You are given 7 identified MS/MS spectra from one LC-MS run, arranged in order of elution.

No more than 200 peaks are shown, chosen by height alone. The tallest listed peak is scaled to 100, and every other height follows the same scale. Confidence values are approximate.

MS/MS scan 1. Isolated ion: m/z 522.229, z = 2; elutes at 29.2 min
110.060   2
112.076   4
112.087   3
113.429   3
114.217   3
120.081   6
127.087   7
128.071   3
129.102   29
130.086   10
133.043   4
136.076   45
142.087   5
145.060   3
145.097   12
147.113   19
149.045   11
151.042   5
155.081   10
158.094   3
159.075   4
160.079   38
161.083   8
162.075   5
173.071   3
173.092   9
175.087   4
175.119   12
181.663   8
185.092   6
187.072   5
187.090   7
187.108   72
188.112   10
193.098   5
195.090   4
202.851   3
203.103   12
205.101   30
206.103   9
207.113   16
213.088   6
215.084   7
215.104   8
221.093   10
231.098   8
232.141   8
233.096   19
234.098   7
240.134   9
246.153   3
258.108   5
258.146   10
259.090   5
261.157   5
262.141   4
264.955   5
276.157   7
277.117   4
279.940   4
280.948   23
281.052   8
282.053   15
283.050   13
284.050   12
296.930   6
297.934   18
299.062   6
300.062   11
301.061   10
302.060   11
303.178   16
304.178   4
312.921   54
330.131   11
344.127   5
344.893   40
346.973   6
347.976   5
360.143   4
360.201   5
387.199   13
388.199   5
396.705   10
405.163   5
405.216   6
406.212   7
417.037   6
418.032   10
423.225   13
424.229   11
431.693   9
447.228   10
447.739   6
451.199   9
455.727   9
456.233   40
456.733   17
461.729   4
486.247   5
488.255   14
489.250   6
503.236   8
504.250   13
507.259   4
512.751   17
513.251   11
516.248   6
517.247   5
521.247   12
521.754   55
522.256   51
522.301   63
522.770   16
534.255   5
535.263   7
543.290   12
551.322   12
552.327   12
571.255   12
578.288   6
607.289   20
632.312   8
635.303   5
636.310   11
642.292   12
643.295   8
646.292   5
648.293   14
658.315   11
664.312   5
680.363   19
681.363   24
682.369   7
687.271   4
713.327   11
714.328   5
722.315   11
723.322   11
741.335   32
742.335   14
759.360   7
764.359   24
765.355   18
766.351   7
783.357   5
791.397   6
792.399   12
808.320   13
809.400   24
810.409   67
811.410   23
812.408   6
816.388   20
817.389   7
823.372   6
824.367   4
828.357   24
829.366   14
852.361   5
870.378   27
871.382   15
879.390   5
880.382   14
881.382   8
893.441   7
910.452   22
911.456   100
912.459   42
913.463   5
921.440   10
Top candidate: YGTDGVEM[Oxidation]R
Est. probability: 90%
Modifications: oxidation on M8; Protein match: Acyl-coenzyme A thioesterase THEM4 (Rv0356c, O06307); Taxon: Mycobacterium tuberculosis
Fragment assignments: 136.076 (Imm-Y) | 816.388 (y8-CH4SO) | 607.289 (y5) | 880.382 (y8) | 387.199 (y3-CH4SO) | 543.290 (y5-CH4SO) | 175.119 (y1) | 722.315 (y6) | 658.315 (y6-CH4SO) | 221.093 (b2) | 431.693 (y8-H2O^2) | 451.199 (y3) | 881.382 (y8 iso1) | 759.360 (y7-CH4SO) | 817.389 (y8-CH4SO iso1) | 823.372 (y7) | 388.199 (y3-CH4SO iso1) | 193.098 (a2) | 158.094 (y1-NH3) | 112.087 (Imm-R-NH3)
Probable second peptide in the scan: MTEEKFEK, 2+, precursor 521.25. Ions: 147.113 (y1) | 233.096 (b2) | 276.157 (y2) | 423.225 (y3) | 551.322 (y4) | 680.363 (y5) | 766.351 (b6) | 910.452 (y7)

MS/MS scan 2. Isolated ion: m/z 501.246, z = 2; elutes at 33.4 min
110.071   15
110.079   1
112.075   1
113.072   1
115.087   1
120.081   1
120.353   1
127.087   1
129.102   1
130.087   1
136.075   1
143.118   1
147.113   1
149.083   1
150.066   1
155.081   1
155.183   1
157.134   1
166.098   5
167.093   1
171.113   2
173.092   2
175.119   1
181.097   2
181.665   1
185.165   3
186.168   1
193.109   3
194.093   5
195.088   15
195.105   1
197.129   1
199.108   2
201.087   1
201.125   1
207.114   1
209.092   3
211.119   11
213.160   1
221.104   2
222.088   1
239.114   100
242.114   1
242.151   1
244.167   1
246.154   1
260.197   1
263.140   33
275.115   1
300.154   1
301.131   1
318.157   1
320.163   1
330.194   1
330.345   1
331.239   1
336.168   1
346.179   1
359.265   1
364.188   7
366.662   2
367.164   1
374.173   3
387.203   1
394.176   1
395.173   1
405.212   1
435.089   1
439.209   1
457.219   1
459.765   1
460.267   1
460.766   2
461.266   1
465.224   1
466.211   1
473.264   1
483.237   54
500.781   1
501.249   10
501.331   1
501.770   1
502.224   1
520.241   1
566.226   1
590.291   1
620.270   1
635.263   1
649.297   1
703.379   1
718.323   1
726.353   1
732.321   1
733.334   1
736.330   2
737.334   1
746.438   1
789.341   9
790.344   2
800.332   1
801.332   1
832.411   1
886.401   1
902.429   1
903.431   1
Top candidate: VLGPDDTER
Est. probability: 90%
Modifications: none; Protein match: Uncharacterized MFS-type transporter Rv0037c (Rv0037c, P9WJY1); Taxon: Mycobacterium tuberculosis
Fragment assignments: 501.249 (parent^2) | 789.341 (y7) | 185.165 (a2) | 366.662 (y6^2) | 790.344 (y7 iso1) | 175.119 (y1) | 732.321 (y6) | 635.263 (y5) | 213.160 (b2) | 520.241 (y4) | 395.173 (y7^2) | 405.212 (y3) | 902.429 (y8) | 367.164 (y6^2 iso1) | 387.203 (y3-H2O) | 502.224 (y4-H2O) | 186.168 (a2 iso1)

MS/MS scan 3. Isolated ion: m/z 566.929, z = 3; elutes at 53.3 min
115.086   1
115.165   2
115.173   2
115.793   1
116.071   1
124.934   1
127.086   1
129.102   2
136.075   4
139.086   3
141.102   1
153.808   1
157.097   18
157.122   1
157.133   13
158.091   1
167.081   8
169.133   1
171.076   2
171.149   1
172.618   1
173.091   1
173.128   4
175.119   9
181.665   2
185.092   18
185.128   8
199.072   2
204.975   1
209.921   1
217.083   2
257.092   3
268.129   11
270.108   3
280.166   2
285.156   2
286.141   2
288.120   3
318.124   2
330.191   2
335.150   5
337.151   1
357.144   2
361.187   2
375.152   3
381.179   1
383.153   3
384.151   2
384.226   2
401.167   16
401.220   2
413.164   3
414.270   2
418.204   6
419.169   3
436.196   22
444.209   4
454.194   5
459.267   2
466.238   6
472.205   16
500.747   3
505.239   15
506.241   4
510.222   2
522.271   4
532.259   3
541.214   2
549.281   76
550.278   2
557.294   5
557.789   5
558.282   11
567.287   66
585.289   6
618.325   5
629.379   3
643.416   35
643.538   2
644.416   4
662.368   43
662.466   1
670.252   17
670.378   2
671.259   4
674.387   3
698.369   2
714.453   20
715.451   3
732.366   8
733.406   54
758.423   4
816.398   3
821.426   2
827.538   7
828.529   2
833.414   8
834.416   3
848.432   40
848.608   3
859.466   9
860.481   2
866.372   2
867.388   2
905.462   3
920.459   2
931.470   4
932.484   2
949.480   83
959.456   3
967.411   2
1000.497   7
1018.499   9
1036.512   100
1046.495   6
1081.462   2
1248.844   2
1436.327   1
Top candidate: C[Carbamidomethyl]PPADEPVTNLSGGER
Est. probability: 90%
Modifications: carbamidomethylation on C1; Protein match: Energy-dependent translational throttle protein EttA (ettA, P9WQK3); Taxon: Mycobacterium tuberculosis
Fragment assignments: 670.252 (b6) | 505.239 (y5) | 175.119 (y1) | 833.414 (y8) | 732.366 (y7) | 418.204 (y4) | 618.325 (y6) | 671.259 (b6 iso1) | 506.241 (y5 iso1) | 834.416 (y8 iso1) | 816.398 (y8-NH3) | 541.214 (b5) | 866.372 (b8) | 1081.462 (b10) | 361.187 (y3) | 967.411 (b9) | 158.091 (y1-NH3)

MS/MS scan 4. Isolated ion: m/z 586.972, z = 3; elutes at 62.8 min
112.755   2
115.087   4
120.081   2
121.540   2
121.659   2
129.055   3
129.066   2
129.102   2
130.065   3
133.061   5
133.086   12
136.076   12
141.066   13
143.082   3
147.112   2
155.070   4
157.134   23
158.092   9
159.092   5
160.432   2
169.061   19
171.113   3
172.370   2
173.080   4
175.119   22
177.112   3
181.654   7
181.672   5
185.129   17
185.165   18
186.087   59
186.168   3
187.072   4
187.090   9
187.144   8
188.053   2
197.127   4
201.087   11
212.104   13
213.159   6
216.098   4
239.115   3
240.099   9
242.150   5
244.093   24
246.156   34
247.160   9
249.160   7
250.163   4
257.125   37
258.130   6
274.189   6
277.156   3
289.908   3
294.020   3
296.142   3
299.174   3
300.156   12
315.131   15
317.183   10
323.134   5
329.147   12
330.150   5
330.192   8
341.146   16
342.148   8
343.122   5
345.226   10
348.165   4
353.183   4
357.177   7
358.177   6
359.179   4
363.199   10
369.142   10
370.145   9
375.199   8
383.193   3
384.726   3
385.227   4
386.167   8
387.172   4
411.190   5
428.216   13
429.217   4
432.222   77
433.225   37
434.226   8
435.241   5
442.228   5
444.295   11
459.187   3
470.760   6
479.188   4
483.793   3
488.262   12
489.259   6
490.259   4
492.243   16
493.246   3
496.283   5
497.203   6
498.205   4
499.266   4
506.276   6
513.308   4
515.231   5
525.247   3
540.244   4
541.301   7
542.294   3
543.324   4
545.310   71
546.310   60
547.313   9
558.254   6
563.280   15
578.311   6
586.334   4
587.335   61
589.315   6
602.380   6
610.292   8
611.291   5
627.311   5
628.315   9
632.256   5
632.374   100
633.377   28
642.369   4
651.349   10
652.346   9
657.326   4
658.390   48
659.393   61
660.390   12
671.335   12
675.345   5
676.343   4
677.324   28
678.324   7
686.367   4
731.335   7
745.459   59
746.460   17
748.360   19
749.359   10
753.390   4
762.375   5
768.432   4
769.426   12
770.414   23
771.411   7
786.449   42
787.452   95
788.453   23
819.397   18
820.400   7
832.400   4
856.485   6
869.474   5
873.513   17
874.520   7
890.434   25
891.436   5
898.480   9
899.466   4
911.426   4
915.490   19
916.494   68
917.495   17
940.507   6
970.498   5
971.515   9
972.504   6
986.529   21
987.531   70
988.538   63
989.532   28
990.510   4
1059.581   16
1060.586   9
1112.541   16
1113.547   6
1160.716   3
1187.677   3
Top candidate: LVSQNEVVAAANAESTR
Est. probability: 90%
Modifications: none; Protein match: Uncharacterized protein Rv2927c (Rv2927c, P9WL15); Taxon: Mycobacterium tuberculosis
Fragment assignments: 677.324 (y6) | 890.434 (y9) | 175.119 (y1) | 748.360 (y7) | 185.165 (a2) | 819.397 (y8) | 492.243 (y4) | 563.280 (y5) | 671.335 (b6) | 363.199 (y3) | 749.359 (y7 iso1) | 158.092 (y1-NH3) | 678.324 (y6 iso1) | 731.335 (y7-NH3) | 820.400 (y8 iso1) | 213.159 (b2) | 940.507 (b9) | 891.436 (y9 iso1) | 869.474 (b8) | 657.326 (y13-H2O^2) | 542.294 (b5) | 493.246 (y4 iso1) | 186.168 (a2 iso1)

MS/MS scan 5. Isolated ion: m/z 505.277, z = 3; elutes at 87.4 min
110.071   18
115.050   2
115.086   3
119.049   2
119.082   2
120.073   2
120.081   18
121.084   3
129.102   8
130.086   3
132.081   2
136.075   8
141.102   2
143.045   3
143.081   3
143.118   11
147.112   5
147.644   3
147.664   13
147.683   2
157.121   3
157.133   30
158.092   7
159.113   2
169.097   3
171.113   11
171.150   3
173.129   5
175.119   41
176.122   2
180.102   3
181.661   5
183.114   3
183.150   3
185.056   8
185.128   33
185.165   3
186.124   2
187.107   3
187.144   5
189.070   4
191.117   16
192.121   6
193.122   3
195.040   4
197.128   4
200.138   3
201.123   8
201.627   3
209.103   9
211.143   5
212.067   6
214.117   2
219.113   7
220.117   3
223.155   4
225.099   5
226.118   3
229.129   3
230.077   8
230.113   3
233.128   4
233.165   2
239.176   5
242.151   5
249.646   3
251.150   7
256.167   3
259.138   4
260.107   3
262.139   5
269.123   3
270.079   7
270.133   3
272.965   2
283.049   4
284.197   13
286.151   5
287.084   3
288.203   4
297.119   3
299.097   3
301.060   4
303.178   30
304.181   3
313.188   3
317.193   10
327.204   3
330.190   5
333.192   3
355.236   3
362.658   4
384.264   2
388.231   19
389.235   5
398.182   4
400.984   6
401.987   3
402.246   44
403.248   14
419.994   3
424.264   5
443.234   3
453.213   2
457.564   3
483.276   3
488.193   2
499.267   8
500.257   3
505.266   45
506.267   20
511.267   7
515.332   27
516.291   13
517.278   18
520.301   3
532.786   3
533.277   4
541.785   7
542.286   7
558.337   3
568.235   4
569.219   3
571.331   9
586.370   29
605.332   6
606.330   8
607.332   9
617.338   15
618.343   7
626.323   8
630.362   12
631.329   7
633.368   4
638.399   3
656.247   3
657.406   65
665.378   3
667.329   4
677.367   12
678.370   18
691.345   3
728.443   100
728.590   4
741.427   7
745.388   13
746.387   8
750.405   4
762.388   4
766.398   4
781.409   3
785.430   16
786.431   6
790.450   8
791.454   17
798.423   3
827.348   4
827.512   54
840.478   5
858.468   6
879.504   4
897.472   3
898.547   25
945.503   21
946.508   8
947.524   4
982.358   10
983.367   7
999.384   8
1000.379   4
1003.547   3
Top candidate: LPYHLSSVTQAAAR
Est. probability: 99%
Modifications: none; Protein match: Histidinol-phosphate aminotransferase (hisC, P9WML7); Taxon: Mycobacterium tuberculosis
Fragment assignments: 175.119 (y1) | 388.231 (y4) | 110.071 (Imm-H) | 785.430 (y8-H2O) | 617.338 (y6) | 516.291 (y5) | 317.193 (y3) | 499.267 (parent-H2O^3) | 606.330 (b5-H2O) | 136.075 (Imm-Y) | 626.323 (b12-NH3^2) | 511.267 (b4) | 158.092 (y1-NH3) | 618.343 (y6 iso1) | 786.431 (y8-H2O iso1) | 211.143 (b2) | 389.235 (y4 iso1) | 897.472 (b8) | 183.150 (a2) | 229.129 (y2-NH3) | 1003.547 (y10) | 798.423 (b7) | 176.122 (y1 iso1)
Probable second peptide in the scan: DNMAHSLDDLVQR, 3+, precursor 505.24. Ions: 230.077 (b2) | 303.178 (y2) | 402.246 (y3) | 515.332 (y4) | 656.247 (b6) | 745.388 (y6) | 858.468 (y7) | 945.503 (y8) | 999.384 (b9)

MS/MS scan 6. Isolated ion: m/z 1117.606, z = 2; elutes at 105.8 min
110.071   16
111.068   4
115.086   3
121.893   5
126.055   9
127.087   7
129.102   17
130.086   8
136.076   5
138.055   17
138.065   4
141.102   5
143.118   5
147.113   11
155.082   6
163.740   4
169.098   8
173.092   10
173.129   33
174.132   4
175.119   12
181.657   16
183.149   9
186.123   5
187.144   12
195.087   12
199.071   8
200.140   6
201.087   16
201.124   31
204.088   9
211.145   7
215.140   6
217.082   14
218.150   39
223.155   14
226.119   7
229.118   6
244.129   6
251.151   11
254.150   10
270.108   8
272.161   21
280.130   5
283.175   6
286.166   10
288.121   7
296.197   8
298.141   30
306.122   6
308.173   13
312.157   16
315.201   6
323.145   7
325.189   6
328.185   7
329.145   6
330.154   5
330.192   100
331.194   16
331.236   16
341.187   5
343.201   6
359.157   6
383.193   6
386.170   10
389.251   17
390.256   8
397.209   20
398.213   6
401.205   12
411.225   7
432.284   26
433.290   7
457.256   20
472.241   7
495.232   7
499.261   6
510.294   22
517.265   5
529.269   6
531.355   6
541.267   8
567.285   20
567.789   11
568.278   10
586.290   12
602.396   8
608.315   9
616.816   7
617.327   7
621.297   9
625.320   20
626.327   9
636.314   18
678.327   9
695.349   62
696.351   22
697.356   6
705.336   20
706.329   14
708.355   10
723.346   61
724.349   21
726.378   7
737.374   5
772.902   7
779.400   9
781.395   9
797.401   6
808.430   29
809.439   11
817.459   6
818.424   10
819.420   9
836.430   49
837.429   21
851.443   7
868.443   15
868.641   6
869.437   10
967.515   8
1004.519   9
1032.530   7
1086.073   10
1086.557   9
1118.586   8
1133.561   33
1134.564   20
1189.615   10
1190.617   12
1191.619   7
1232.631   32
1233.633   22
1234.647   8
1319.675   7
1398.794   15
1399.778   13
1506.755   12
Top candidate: SIAEQGHLPAEVLDTAAVTIAK
Est. probability: 99%
Modifications: none; Protein match: Succinate--CoA ligase [ADP-forming] subunit beta (sucC, P9WGC5); Taxon: Mycobacterium tuberculosis
Fragment assignments: 695.349 (a7) | 723.346 (b7) | 836.430 (b8) | 218.150 (y2) | 1133.561 (b11) | 173.129 (a2) | 1232.631 (b12) | 201.124 (b2) | 808.430 (a8) | 432.284 (y4) | 1233.633 (b12 iso1) | 696.351 (a7 iso1) | 510.294 (int(PAEVL)) | 724.349 (b7 iso1) | 837.429 (b8 iso1) | 272.161 (b3) | 397.209 (int(PAEV)) | 625.320 (int(PAEVLD)) | 1134.564 (b11 iso1) | 567.285 (b11^2) | 705.336 (b7-H2O) | 129.102 (y1-H2O) | 110.071 (Imm-H) | 331.236 (y3) | 1398.794 (y14) | 706.329 (b7-NH3) | 308.173 (int(GHL)) | 586.290 (b6) | 401.205 (b4) | 567.789 (b11^2 iso1) | 147.113 (y1) | 809.439 (a8 iso1) | 568.278 (b6-H2O) | 386.170 (int(AEQG)) | 818.424 (b8-H2O) | 254.150 (b3-H2O) | 1004.519 (b10) | 608.315 (b12-NH3^2) | 626.327 (int(PAEVLD) iso1) | 781.395 (b15^2) | 130.086 (y1-NH3) | 602.396 (y6) | 270.108 (int(DTA-H2O)) | 616.816 (b12^2) | 288.121 (int(DTA)) | 323.145 (int(QGH)) | 328.185 (int(VLD)) | 433.290 (y4 iso1) | 226.119 (int(TAA-H2O)) | 529.269 (b5) | 343.201 (int(TAAV)) | 531.355 (y5) | 398.213 (int(PAEV) iso1) | 697.356 (a7 iso2) | 244.129 (int(TAA)) | 383.193 (b4-H2O) | 329.145 (int(AEQ)) | 359.157 (int(DTAA)) | 200.140 (y2-H2O) | 174.132 (a2 iso1)
Probable second peptide in the scan: EAPLM[Oxidation]GIWEGSGNVSALDTLR, 2+, precursor 1116.55. Ions: 175.119 (y1) | 201.087 (b2) | 298.141 (b3) | 389.251 (y3) | 411.225 (b4) | 1189.615 (y12)

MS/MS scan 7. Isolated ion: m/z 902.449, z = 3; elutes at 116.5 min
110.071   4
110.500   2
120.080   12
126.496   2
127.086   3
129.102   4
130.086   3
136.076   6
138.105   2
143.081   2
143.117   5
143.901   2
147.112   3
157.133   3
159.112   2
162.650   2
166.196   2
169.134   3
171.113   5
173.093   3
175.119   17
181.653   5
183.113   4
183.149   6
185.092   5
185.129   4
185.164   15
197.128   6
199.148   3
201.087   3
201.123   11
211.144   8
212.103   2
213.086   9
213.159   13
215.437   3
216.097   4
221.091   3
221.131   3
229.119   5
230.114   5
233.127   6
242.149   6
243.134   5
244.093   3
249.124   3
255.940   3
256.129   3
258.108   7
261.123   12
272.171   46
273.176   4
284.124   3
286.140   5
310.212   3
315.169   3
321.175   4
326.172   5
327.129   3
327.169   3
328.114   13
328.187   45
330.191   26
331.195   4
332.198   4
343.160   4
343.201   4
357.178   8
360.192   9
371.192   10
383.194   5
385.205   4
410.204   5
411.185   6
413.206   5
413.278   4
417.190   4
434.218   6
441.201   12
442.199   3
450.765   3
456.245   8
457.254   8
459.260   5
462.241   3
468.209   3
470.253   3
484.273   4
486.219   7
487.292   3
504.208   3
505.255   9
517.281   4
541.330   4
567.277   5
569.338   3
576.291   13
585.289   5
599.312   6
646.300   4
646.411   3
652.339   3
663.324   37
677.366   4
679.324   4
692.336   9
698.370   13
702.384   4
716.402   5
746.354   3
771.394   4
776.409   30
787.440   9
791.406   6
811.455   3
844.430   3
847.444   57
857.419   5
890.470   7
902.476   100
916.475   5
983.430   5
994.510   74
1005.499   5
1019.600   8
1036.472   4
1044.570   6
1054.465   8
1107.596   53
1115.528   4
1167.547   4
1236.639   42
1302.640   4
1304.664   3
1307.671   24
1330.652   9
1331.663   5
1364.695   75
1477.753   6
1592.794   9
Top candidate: ISNFTDVDALGLEPDLDVVFASDPR
Est. probability: 90%
Modifications: none; Protein match: Cobyric acid synthase (cobQ, P9WP95); Taxon: Mycobacterium tuberculosis
Fragment assignments: 272.171 (y2) | 175.119 (y1) | 120.080 (Imm-F) | 201.123 (b2) | 1330.652 (y12) | 692.336 (y6) | 890.470 (y8) | 791.406 (y7) | 1331.663 (y12 iso1) | 1005.499 (y9) | 1115.528 (b11-H2O) | 183.113 (b2-H2O) | 273.176 (y2 iso1) | 315.169 (b3)

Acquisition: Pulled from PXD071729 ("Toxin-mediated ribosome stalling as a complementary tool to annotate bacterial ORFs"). The sample derives from Mycobacterium tuberculosis H37Rv. Digestion of the proteins employed trypsin. Recorded on Orbitrap Eclipse.